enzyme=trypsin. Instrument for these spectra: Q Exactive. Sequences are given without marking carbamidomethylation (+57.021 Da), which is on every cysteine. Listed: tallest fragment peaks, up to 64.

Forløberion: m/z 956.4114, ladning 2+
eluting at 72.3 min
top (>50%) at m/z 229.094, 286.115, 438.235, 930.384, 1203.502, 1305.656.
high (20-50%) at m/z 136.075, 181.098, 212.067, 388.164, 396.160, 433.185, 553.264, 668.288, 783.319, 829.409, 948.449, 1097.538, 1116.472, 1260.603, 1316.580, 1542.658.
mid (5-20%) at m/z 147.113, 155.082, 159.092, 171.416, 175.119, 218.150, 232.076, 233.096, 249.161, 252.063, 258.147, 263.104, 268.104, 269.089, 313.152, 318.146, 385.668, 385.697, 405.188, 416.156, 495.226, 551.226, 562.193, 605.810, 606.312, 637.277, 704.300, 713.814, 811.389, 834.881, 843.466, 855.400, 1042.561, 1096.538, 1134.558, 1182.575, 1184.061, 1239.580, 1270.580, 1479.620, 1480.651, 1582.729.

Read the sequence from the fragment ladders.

For the precursor at m/z 956.4114 in charge state 2+, the neutral mass is 1910.808 Da.

Start at 19.018 (water plus a proton) and follow the y series from the C-terminus:
y1 147.113: +128.095 = K
y2 218.150: +71.037 = A
y4 438.235: +220.085 = a gap that may be G + Y (this step gives no order)
y5 553.264: +115.029 = a mass that would fit D
y6 668.288: +115.024 = D
y7 783.319: +115.031 = D
y8 930.384: +147.065 = F
y9 1116.472: +186.088 = W
y10 1203.502: +87.030 = S
y11 1316.580: +113.078 = L/I
How far from the last y ion to MH+? 595.24 = a gap (residues unknown)

b-ion series, N-terminus onward, starting at 1.007 (a proton):
b2 229.094: +228.087 = a gap that may be M + P, or N + N (this step gives no order)
b3 286.115: +57.021 = G
b4 433.185: +147.070 = F

The complement of y 1316.580 lies 163.06 from b 433.185: Y

These singly charged ions give only part of the sequence: <gap 228.087>GFYLSWFDD<gap 115.029><gap 220.085>AK. Read L as L or I.

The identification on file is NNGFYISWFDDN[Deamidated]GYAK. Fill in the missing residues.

- NN: calculated 228.086, observed 228.087
- N[Deamidated]: calculated 115.027, observed 115.029
- GY: calculated 220.085, observed 220.085
Whole peptide: calculated 1910.811 Da, measured 1910.808.

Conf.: 99%
What each peak is:
136.075 → imm Y
147.113 → y1
159.092 → imm W
212.067 → b2-NH3
218.150 → y2
229.094 → b2
263.104 → internal FD
268.104 → b3-H2O
269.089 → b3-NH3
286.115 → b3
405.188 → a4
416.156 → b4-NH3
433.185 → b4
438.235 → y4
553.264 → y5
668.288 → y6
783.319 → y7
930.384 → y8
1116.472 → y9
1203.502 → y10
1316.580 → y11